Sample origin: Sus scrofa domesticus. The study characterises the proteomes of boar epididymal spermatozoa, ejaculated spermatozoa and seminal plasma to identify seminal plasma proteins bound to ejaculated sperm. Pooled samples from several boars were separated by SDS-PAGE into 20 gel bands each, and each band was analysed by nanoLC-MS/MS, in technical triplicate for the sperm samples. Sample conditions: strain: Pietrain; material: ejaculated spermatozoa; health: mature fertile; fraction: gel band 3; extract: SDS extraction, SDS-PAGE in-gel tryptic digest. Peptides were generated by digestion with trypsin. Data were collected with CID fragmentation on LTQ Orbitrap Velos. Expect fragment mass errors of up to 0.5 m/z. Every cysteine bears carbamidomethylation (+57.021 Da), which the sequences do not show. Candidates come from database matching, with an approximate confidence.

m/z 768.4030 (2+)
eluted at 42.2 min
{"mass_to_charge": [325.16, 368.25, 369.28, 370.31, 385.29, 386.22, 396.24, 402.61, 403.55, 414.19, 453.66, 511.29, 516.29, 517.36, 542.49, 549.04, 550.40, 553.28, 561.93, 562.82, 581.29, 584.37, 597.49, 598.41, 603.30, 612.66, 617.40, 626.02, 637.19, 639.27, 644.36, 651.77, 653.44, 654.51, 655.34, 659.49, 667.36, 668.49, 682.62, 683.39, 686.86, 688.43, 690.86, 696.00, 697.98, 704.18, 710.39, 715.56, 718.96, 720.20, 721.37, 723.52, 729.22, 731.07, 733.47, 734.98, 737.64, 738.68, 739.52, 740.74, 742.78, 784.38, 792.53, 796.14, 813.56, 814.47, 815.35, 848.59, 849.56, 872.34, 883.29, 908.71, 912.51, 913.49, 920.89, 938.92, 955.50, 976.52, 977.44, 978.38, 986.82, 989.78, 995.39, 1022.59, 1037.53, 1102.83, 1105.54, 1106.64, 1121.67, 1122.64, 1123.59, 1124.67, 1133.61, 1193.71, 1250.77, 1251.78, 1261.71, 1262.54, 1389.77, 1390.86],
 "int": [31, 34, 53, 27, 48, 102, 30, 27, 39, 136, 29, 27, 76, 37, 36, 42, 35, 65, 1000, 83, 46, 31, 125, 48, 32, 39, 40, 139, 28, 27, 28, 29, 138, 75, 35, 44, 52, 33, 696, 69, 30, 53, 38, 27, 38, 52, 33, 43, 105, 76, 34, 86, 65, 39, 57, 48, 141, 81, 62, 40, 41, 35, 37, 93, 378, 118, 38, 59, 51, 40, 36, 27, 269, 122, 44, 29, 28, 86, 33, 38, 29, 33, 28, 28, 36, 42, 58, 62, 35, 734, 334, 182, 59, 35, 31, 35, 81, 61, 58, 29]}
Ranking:
  GDLGAPLVCHLQQK, firm, 99%
Modified residues: only the fixed ones
Elemental formula: C66H110N20O20S
Calculated monoisotopic mass: 1534.7926 Da
Error: -0.7 ppm
Explained intensity: 59%
Backbone bonds with an ion: 12 of 13
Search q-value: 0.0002
Measured neutral mass: 1534.791 Da
Order taken from the database: G1-D2
Fragment assignments: [(325.16, "b4-H2O"), (385.29, "y3-H2O"), (386.22, "a5 or y3-NH3"), (396.24, "b5-H2O"), (414.19, "b5"), (511.29, "b6"), (516.29, "y4"), (561.93, "y9²⁺"), (597.49, "y10²⁺"), (626.02, "y11²⁺"), (653.44, "y5"), (654.51, "y5 iso1"), (682.62, "y12²⁺"), (723.52, "b8"), (813.56, "y6"), (814.47, "y6 iso1"), (912.51, "y7"), (913.49, "y7 iso1"), (1122.64, "y9"), (1123.59, "y9 iso1"), (1133.61, "b11"), (1193.71, "y10"), (1250.77, "y11"), (1261.71, "b12"), (1262.54, "b12 iso1"), (1389.77, "b13"), (1390.86, "b13 iso1")]